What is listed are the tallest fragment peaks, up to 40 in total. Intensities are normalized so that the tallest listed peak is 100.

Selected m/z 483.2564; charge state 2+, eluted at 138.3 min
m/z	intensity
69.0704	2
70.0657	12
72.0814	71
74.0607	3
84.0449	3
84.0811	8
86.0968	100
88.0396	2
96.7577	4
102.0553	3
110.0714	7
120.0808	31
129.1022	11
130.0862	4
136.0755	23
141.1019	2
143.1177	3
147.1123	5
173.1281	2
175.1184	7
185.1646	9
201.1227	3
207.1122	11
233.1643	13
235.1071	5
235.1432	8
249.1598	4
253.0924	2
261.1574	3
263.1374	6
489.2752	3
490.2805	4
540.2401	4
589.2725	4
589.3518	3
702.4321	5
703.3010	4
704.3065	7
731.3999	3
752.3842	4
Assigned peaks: 175.12 -> y1; 731.40 -> y6; 235.11 -> b2; 207.11 -> a2; 74.06 -> imm. T; 86.10 -> imm. L/I; 88.04 -> imm. D; 120.08 -> imm. F
Interpretation: SFINDTLR
Match probability: 35%
Runners-up: something unlisted, 65%
Observed mass: 964.498 Da

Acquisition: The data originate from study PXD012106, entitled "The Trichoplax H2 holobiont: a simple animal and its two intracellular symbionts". The sample material stems from Trichoplax sp. H2. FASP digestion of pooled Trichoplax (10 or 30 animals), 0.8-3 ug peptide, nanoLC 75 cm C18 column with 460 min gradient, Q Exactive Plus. Conditions of this sample: material: whole animals. Peptides were generated by digestion with trypsin. These are HCD spectra.